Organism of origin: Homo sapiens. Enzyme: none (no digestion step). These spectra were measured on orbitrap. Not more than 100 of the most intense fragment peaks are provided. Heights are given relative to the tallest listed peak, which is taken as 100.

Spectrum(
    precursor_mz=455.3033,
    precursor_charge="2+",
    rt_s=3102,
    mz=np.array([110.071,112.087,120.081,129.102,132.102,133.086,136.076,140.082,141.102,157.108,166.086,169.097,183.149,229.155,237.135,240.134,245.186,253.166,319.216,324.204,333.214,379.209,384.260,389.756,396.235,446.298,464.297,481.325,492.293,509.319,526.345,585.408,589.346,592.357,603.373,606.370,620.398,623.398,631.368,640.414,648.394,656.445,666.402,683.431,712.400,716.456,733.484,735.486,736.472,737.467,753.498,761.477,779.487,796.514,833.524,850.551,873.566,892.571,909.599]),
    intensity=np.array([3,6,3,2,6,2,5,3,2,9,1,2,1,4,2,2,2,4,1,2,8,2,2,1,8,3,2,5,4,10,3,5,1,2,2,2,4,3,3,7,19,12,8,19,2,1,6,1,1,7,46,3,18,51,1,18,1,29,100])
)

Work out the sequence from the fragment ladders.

The 2+ precursor at m/z 455.3033 corresponds to a neutral mass of 908.592 Da.

From the C-terminus, the y series, with water plus one proton (19.018) as its origin:
y1 132.102: +113.084 = L/I
y2 245.186: +113.084 = L/I
y 585.408: +340.222 = a gap (residues unknown)
y 656.445: +71.037 = A
y 753.498: +97.053 = P
Last y ion to MH+: 156.10 = R

b ions in order from the N-terminus, measured from a proton (1.007):
b 396.235: +395.228 = a gap (residues unknown)
b 509.319: +113.084 = L/I
Mass difference, last b ion to MH+ minus H2O: 382.27 = a gap (residues unknown)

The complement of y 585.408 lies 71.04 from b 396.235: A
The complement of y 245.186 lies 156.10 from b 509.319: R

The spectrum matches RPAALRLL, whose calculated mass is 908.592 Da. Caveat: nothing in these steps tells L from I.

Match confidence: secure
Marked peaks:
- y1, 132.10
- y2, 245.19
- y5, 585.41
- y6, 656.45
- y7, 753.50
- b4, 396.24
- b5, 509.32
- b6^2, 333.21
- b7^2, 389.76
- y3-NH3, 384.26
- y7-NH3, 736.47
- b2-NH3, 237.14
- b4-NH3, 379.21
- b5-NH3, 492.29
- b6-NH3, 648.39
- b7-NH3, 761.48
- a5, 481.33
- p-H2O^2, 446.30
- p, 909.60
- PAA internal, 240.13
- Imm-R-NH3, 112.09